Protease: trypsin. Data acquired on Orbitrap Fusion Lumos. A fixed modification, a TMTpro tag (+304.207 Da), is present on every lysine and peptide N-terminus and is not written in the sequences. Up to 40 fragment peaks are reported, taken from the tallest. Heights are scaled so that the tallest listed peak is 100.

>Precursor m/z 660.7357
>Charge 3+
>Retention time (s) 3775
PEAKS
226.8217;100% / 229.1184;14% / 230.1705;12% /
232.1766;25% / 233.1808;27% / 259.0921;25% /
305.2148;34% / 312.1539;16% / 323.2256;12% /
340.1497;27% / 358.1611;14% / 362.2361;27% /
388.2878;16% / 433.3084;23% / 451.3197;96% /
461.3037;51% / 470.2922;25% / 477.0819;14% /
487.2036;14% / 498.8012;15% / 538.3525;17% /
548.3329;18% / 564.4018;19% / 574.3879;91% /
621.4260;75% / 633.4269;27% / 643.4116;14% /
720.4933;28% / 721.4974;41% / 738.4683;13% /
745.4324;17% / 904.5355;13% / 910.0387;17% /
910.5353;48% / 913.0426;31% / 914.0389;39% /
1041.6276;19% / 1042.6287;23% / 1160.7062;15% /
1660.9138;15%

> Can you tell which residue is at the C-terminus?
Lysine, written K.

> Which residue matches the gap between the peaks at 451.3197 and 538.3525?
The two peaks differ by 87.0328; this matches serine (S), residue mass 87.0320.

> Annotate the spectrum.
- 451.32: y1+ +K
- 538.35: y2+ +S
- 738.47: y4+ +SI
- 1041.63: y7+ +GVF
- 470.29: b3++ +SKN(deam)
- 498.80: b4++ +G
- 548.33: b5++ +V
- 433.31: y1-H2O+
- 633.43: y3-H2O+
- 305.21: tag ion
- 1042.63: y7+ M+1

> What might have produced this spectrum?
SKN(deam)GVFSISK, 0.98

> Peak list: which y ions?
y1, y2, y4 and y7.

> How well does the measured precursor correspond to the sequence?
Calculated m/z: 660.7364; error: -1.0 ppm.

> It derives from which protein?
Methyltransferase (Bd1206, Q6MNN8), residues 437 to 446.